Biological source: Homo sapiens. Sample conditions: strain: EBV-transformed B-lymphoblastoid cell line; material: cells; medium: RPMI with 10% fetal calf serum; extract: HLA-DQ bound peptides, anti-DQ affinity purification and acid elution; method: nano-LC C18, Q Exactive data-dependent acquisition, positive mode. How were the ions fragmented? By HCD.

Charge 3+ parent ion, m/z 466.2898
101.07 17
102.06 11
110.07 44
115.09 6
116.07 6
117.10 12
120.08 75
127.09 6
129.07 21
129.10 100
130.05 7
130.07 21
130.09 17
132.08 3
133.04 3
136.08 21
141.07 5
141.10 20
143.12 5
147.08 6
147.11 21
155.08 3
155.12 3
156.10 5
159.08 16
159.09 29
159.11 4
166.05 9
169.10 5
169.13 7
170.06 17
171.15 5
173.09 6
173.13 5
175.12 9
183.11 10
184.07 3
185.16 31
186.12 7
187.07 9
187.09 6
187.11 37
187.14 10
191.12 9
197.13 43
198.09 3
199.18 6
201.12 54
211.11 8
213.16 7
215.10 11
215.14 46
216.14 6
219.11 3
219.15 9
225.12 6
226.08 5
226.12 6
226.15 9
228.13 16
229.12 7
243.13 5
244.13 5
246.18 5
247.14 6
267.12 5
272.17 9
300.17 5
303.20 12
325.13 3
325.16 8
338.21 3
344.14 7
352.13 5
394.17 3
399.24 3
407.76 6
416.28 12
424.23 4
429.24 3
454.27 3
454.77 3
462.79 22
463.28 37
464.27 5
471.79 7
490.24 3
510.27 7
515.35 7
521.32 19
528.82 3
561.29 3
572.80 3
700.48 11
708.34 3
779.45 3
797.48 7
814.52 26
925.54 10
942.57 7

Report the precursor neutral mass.
In daltons, 1395.848, from (m/z − 1.00728) × 3.

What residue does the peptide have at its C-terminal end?
That is lysine (K).

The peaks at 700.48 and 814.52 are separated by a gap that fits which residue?
With a residue mass of 114.04, asparagine (N) matches the gap of 114.04.

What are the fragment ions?
129.10: y1-H2O; 215.14: a2; 463.28: y9-NH3²⁺; 814.52: y8; 147.11: y1; 521.32: y10²⁺; 130.09: y1-NH3; 101.07: Imm-Q; 303.20: y3; 416.28: y4; 102.06: a1; 700.48: y7; 925.54: y9-NH3; 515.35: y5; 942.57: y9; 797.48: y8-NH3; 471.79: y9²⁺; 407.76: y8²⁺; 225.12: b2-H2O; 300.17: int(NGK); 243.13: b2; 246.18: y2; 399.24: int(NGKV); 338.21: b3-H2O

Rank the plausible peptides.
EIIVQNGKVIGVK, probability 99%